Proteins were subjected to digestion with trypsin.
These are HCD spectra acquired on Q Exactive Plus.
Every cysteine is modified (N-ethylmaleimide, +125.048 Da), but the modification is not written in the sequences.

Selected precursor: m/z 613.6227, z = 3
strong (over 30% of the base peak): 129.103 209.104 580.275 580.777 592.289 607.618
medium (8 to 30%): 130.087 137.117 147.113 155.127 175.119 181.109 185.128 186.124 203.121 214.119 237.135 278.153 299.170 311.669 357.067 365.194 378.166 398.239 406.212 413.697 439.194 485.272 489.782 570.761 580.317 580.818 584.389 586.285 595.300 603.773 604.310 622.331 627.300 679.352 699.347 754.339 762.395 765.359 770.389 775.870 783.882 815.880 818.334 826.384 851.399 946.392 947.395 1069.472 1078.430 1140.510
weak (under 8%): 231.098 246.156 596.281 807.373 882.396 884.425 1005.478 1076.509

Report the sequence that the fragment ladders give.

The precursor at m/z 613.6227, charge 3+, has a neutral mass of 1837.846 Da.

Stepping through the y ions from the C-terminus, beginning from water plus a proton (19.018):
y1 185.128: +166.110 = R(+10.01)
y2 299.170: +114.042 = N
y3 398.239: +99.069 = V
y4 485.272: +87.033 = S
y5 622.331: +137.059 = H
y6 679.352: +57.021 = G
y7 826.384: +147.032 = M(+15.99)
y9 1069.472: +243.088 = a gap, perhaps D + Q, or E + N, or G + W
y10 1140.510: +71.038 = A
Final y -> MH+: 698.34 = residues not identified by this step

We read the b series from the N-terminus, starting from a proton (1.007):
b2 209.104: +208.097 = a gap, perhaps A + H
b4 439.194: +230.090 = a gap, perhaps E + T, or M + V
b6 699.347: +260.153 = a gap, perhaps F + L/I
b7 770.389: +71.042 = A
b8 884.425: +114.036 = N

Between the cleavages of b 884.425 and y 826.384, by the precursor mass: 129.05 = E

Putting the steps together: [208.097][230.090][260.153]ANEM(+15.99)GHSVNR(+10.01). This is not a full sequence.

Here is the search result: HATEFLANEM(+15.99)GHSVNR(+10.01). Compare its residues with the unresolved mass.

208.097 Da is HA, whose residues add up to 208.096.
230.090 Da is TE, whose residues add up to 230.090.
260.153 Da is FL, whose residues add up to 260.152.
Total: 1837.840 Da calculated, 1837.846 Da from the precursor.

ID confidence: 99%
Fragment matches: a2 at 181.109; y1 at 185.128; b2 at 209.104; y2 at 299.170; y5²⁺ at 311.669; int. TEF at 378.166; y3 at 398.239; y7²⁺ at 413.697; b4 at 439.194; y4 at 485.272; y10²⁺ at 570.761; p-CH4SO³⁺ at 592.289; y11-CH4SO²⁺ at 595.300; p-H2O³⁺ at 607.618; y5 at 622.331; y11²⁺ at 627.300; y6 at 679.352; b6 at 699.347; y13²⁺ at 765.359; b7 at 770.389; y14-CH4SO²⁺ at 783.882; y14-NH3²⁺ at 807.373; y14²⁺ at 815.880; y7 at 826.384; y15²⁺ at 851.399; b8 at 884.425; y9-CH4SO at 1005.478; y9 at 1069.472; y10-CH4SO at 1076.509; y10 at 1140.510